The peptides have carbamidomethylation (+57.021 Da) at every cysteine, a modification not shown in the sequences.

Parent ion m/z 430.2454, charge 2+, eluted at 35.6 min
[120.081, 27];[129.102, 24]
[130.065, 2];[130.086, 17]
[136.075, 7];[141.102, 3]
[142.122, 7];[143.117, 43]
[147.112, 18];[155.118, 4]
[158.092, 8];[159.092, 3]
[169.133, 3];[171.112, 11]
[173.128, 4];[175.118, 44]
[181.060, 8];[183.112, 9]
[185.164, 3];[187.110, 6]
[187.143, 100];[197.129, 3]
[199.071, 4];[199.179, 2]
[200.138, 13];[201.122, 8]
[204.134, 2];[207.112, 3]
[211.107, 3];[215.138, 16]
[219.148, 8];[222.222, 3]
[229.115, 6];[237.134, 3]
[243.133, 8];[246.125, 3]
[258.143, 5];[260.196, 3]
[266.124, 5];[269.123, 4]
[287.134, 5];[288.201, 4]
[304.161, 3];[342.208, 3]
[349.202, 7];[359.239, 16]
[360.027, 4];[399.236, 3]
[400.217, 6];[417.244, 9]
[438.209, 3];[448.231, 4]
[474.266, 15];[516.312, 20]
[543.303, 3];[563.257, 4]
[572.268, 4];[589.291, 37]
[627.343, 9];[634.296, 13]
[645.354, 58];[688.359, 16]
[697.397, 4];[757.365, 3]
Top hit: TIEVLER
Confidence: 95%
Calculated monoisotopic mass: 858.4811 Da
Backbone bonds with an ion: 5 of 6
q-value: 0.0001
Residues whose order the peaks leave open: T1-I2
Fragment ions: 175.118 is y1, 304.161 is y2, 417.244 is y3, 516.312 is y4, 645.354 is y5, 215.138 is b2, 158.092 is y1-NH3, 287.134 is y2-NH3, 399.236 is y3-H2O, 400.217 is y3-NH3, 627.343 is y5-H2O, 197.129 is b2-H2O, 187.143 is a2, 243.133 is int. IE

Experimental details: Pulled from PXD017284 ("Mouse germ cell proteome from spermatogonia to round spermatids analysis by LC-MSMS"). The sample originates from Mus musculus. The sample: material: male germ cells; fraction: fraction 1. The sample was digested using trypsin. Instrument and fragmentation method: Q Exactive HF, HCD.